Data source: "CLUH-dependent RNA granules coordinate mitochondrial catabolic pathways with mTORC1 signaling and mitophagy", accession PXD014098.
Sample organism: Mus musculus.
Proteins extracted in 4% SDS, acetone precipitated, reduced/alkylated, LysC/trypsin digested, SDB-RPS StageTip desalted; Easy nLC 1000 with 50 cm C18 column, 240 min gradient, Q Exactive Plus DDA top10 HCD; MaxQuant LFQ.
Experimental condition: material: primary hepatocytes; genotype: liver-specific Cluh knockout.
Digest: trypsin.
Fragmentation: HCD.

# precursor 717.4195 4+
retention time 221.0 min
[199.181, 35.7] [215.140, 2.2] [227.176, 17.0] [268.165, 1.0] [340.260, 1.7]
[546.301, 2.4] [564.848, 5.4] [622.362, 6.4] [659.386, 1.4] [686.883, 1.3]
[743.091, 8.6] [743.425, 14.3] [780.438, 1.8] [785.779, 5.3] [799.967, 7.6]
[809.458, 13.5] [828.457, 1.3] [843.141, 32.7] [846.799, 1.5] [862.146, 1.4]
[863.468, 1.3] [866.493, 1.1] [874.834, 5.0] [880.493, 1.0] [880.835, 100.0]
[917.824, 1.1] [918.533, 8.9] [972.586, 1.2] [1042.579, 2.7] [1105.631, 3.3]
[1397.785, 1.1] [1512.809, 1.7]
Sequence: IILTAQPFRLDLLEDRSLLLSVNAR
Confidence: 99%
Alternative assignments: -
Calculated mass: 2865.6440 Da
Precursor neutral mass: 2865.649 Da
Order taken from the database: P7-D11, S17-L19, S21-R25
Peak labels: 199.181 -> a2 | 215.140 -> int(LT) | 227.176 -> b2 | 340.260 -> b3 | 546.301 -> y5 | 564.848 -> y10(2+) | 622.362 -> y11(2+) | 659.386 -> y6 | 686.883 -> y12(2+) | 743.091 -> y19(3+) | 743.425 -> y13(2+) | 785.779 -> y20(3+) | 799.967 -> y14(2+) | 809.458 -> y21(3+) | 843.141 -> y22(3+) | 880.835 -> y23(3+) | 918.533 -> y24(3+) | 972.586 -> y9 | 1105.631 -> y19-NH3(2+)